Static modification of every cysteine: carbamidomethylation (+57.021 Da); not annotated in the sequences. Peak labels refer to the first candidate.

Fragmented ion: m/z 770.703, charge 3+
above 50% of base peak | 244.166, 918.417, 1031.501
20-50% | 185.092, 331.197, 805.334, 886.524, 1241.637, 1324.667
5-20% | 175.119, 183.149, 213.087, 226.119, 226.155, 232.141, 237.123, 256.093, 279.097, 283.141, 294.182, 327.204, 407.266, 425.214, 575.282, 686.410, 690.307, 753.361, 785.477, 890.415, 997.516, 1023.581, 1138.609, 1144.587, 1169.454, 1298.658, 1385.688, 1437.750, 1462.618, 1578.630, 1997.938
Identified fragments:
- y(2)+, 244.166
- y(3)+, 331.197
- y(6)+, 686.410
- y(7)+, 785.477
- y(8)+, 886.524
- y(9)+, 1023.581
- y(10)+, 1138.609
- y(12)+, 1324.667
- y(13)+, 1437.750
- y(18)+, 1997.938
- b(2)+, 185.092
- y(2)-H2O+, 226.155
- PQG internal, 283.141
Ranked matches:
  SPQGMNEEIDADHTVELLSPK (99%)
PTMs: none | Formula: C97H156N26O37S | Calculated monoisotopic mass: 2309.0845 Da | Bonds covered: 11 of 20 | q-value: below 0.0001 | Taxon: Schistosoma mansoni
Likely co-fragmented peptide: ETYDSAVEEGHTAILAEQDEHCADLFK/4 at m/z 770.35, with y(2)+ 294.182, y(3)+ 407.266, y(6)+ 753.361, y(7)+ 890.415, y(12)+ 1462.618

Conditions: Taxon: Schistosoma mansoni. The sample: material: esophageal fragment; time: adult, 45 days after mouse infection. Protease for the digest: trypsin.